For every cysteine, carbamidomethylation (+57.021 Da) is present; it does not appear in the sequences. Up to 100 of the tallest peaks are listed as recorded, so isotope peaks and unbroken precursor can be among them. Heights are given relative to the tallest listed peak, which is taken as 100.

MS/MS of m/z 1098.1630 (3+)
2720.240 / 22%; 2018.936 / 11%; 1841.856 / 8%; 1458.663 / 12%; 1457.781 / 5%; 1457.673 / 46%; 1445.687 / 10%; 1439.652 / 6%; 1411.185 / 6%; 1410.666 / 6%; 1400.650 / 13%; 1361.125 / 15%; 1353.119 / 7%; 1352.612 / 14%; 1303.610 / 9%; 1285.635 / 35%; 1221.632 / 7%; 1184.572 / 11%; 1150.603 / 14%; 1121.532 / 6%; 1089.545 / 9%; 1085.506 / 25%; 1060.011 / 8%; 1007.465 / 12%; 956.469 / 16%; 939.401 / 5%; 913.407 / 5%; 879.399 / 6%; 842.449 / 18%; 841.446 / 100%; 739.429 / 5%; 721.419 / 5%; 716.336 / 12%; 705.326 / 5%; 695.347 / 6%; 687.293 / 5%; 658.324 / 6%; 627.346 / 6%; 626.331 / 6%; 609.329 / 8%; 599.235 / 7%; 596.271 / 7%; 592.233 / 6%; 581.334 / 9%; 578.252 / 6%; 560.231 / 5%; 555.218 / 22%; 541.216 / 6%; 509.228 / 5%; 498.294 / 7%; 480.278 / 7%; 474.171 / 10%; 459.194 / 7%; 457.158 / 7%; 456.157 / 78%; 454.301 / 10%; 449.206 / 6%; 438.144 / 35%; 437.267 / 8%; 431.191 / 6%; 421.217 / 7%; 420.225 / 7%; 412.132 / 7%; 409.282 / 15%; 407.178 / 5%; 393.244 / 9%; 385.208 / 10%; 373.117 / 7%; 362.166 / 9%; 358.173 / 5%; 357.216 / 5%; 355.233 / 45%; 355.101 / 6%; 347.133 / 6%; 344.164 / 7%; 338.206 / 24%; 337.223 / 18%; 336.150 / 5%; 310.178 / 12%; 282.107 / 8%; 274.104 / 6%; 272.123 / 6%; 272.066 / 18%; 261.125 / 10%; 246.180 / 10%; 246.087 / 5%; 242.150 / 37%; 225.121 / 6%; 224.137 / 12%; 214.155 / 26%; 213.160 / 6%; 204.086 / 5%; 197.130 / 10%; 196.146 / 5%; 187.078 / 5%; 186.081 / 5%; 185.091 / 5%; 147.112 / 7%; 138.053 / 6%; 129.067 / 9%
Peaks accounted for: 147.112 [y1], 310.178 [y2], 716.336 [y5], 879.399 [y6], 1007.465 [y7], 1445.687 [y11], 2018.936 [y16], 1303.610 [y21(2+)], 2720.240 [y22], 272.066 [b2], 373.117 [b3], 474.171 [b4], 420.225 [y3-H2O], 355.101 [b3-H2O], 456.157 [b4-H2O], 555.218 [b5-H2O], 457.158 [b4-H2O iso1]
First choice: (-17.03)-QCTTVNMEDLVVAHHEMGHIQYFMQYK - 0.90
Calculated monoisotopic mass: 3291.4610 Da
Bond coverage: 12 of 26
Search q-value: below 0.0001
Observed mass: 3291.467 Da

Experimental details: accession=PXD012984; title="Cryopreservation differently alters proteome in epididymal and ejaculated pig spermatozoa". Sample: Sus scrofa domesticus. The protease here was trypsin. Analysis was carried out on TripleTOF 5600.